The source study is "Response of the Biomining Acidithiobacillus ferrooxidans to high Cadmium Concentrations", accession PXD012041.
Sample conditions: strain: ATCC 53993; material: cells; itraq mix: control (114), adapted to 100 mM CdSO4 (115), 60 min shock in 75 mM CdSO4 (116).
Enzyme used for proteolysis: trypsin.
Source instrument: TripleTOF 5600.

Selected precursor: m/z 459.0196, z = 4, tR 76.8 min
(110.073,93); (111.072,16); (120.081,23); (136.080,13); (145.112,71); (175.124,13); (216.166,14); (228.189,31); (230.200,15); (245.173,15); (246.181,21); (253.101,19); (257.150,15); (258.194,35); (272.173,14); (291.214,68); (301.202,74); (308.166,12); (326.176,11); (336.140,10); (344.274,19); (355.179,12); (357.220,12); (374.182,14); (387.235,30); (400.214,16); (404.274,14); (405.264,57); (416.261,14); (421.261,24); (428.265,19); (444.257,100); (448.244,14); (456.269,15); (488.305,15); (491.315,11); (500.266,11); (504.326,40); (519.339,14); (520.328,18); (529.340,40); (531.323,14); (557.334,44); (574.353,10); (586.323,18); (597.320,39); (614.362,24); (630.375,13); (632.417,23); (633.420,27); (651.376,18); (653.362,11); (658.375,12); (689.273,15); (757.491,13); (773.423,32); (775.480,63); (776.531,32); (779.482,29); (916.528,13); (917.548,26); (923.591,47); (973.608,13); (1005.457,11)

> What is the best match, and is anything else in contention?
(itraq4)-IEGLTDHFK(itraq4)VNK(itraq4) [99%]

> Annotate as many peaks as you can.
y1 (291.214), y2 (405.264), y3 (504.326), y4 (776.531), y5 (923.591), b1 (258.194), b2 (387.235), b3 (444.257), b4 (557.334), b6 (773.423), a1 (230.200), a3 (416.261), int FK(itraq4)V (519.339), imm(H) (110.073), imm(F) (120.081)

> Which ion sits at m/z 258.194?
The signal at m/z 258.194 is annotated b1: the first residue (I), charge 1+.

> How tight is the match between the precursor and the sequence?
Error -1.6 ppm vs. calculated m/z 459.0203.

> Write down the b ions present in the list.
b1, b2, b3, b4 and b6.